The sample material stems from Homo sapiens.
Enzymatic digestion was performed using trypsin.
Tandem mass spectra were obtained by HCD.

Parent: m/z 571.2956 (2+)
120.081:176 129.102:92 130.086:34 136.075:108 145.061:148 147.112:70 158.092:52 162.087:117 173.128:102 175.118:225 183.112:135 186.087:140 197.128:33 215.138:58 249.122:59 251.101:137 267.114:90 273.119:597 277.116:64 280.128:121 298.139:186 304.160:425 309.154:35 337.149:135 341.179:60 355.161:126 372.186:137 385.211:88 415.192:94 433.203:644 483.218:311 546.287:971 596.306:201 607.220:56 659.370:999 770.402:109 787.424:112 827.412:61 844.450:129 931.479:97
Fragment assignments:
175.118 → y1
304.160 → y2
433.203 → y3
546.287 → y4
659.370 → y5
787.424 → y6
844.450 → y7
931.479 → y8
298.139 → b3
355.161 → b4
483.218 → b5
596.306 → b6
158.092 → y1-NH3
415.192 → y3-H2O
770.402 → y6-NH3
385.211 → y6-H2O++
280.128 → b3-H2O
337.149 → b4-H2O
183.112 → a2
145.061 → internal-SG
186.087 → internal-GQ
273.119 → internal-SGQ
372.186 → internal-VSGQ
Candidate peptides:
1. (pyro)-QVSGQLLEER [99%]
Chemical formula: C48H80N14O18; Calculated mass: 1140.5775 Da; Error: -0.7 ppm; Bond coverage: 8 of 9; Source protein: Mitotic spindle assembly checkpoint protein MAD1 (MAD1L1, Q9Y6D9); Protein positions: 375-384; Residues the ladder does not order: Q1-V2